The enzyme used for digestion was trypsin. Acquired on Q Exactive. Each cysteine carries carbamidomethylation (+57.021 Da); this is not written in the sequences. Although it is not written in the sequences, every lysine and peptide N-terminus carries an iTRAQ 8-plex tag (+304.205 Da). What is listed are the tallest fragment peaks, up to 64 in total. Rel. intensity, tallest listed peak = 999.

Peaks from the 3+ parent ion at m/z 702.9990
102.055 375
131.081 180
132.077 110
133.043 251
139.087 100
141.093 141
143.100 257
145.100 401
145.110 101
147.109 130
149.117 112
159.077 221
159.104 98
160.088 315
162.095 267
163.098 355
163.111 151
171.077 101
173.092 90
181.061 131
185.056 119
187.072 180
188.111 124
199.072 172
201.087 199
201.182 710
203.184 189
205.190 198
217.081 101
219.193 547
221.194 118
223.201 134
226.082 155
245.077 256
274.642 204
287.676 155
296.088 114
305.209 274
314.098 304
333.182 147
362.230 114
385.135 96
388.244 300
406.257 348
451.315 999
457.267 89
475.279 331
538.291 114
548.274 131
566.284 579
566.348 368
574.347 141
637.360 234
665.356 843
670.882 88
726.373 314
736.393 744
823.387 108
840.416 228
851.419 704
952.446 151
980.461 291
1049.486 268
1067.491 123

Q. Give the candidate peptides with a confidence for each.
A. TCVADESAENCDK (prob. 99%)

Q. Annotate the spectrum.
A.
  451.315 y(1)
  566.348 y(2)
  726.373 y(3)
  840.416 y(4)
  406.257 b(1)
  566.284 b(2)
  665.356 b(3)
  736.393 b(4)
  851.419 b(5)
  980.461 b(6)
  1067.491 b(7)
  823.387 y(4)-NH3
  548.274 b(2)-H2O
  1049.486 b(7)-H2O
  538.291 a(2)
  637.360 a(3)
  131.081 internal SA-CO
  159.077 internal SA
  173.092 internal AE-CO
  187.072 internal AD
  199.072 internal ES-H2O
  201.087 internal AE
  217.081 internal ES
  245.077 internal DE
  102.055 imm(E)
  133.043 imm(C(cam))
  305.209 cleaved tag

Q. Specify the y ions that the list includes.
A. y1, y2, y3 and y4.

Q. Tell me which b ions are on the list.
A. b1, b2, b3, b4, b5, b6 and b7.

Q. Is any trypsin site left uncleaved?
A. Missed sites: 0.

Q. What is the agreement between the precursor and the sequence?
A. Error -3.2 ppm vs. calculated m/z 703.0012.